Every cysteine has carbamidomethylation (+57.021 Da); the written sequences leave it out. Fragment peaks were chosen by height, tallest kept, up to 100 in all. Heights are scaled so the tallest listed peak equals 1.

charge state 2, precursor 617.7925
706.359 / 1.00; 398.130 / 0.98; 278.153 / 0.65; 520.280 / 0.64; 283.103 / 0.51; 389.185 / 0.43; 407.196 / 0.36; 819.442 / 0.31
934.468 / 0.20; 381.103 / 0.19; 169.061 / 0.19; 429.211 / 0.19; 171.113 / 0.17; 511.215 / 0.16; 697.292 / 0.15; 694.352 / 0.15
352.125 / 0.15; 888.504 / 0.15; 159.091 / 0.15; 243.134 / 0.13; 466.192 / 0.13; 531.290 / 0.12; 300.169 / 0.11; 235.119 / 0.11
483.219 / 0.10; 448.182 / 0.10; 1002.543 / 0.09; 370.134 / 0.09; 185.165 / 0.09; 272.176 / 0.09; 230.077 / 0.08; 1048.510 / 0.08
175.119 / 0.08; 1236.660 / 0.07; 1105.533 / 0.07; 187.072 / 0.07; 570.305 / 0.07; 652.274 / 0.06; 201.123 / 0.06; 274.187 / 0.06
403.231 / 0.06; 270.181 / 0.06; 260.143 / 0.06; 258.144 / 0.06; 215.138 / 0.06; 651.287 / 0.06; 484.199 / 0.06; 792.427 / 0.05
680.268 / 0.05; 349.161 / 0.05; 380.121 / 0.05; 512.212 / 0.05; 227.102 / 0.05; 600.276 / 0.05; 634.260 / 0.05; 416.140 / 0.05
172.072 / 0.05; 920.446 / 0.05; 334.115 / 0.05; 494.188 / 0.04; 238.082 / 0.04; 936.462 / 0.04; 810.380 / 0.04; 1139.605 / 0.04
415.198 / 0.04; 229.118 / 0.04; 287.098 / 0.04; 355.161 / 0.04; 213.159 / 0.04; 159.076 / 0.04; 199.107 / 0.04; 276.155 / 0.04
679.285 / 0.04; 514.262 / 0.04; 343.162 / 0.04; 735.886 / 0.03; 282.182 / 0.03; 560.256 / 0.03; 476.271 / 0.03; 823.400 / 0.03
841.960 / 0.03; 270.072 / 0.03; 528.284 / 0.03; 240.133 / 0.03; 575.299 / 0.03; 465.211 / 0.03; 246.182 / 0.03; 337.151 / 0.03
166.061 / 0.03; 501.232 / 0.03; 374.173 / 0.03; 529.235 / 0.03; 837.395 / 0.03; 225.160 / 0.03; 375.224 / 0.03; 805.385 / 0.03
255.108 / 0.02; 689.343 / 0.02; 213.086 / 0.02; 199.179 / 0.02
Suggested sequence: EGNDLWLEMK (0.99)
Formula: C54H83N13O18S
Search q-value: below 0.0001
Taxon: Aquifex aeolicus
Residues the ladder does not order: M9-K10
Peak assignments: 159.08 -> a2; 159.09 -> imm. W; 169.06 -> b2-H2O; 172.07 -> internal GN; 187.07 -> b2; 201.12 -> internal DL-CO; 215.14 -> internal LE-CO; 229.12 -> internal DL; 230.08 -> internal ND; 243.13 -> internal LE; 260.14 -> y2-H2O; 272.18 -> internal LW-CO; 278.15 -> y2; 283.10 -> b3-H2O; 287.10 -> internal GND; 300.17 -> internal LW; 343.16 -> internal NDL; 374.17 -> internal LEM; 389.19 -> y3-H2O; 398.13 -> b4-H2O; 407.20 -> y3; 415.20 -> internal DLW; 416.14 -> b4; 429.21 -> internal WLE; 511.22 -> b5-H2O; 520.28 -> y4; 528.28 -> internal DLWL; 560.26 -> internal WLEM; 697.29 -> b6-H2O; 706.36 -> y5; 810.38 -> b7-H2O; 819.44 -> y6; 934.47 -> y7; 1048.51 -> y8; 1105.53 -> y9
Probable co-eluting peptide: AVVISFPHNPTTITVEK, 3+, precursor 618.34. Ions: 171.11 -> b2; 270.18 -> b3; 276.16 -> y2; 375.22 -> y3; 476.27 -> y4; 888.50 -> y8; 1002.54 -> y9; 1139.61 -> y10; 1236.66 -> y11

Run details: In terms of species, the sample is from Aquifex aeolicus. enzyme=trypsin. Recorded with HCD fragmentation (instrument: Q Exactive).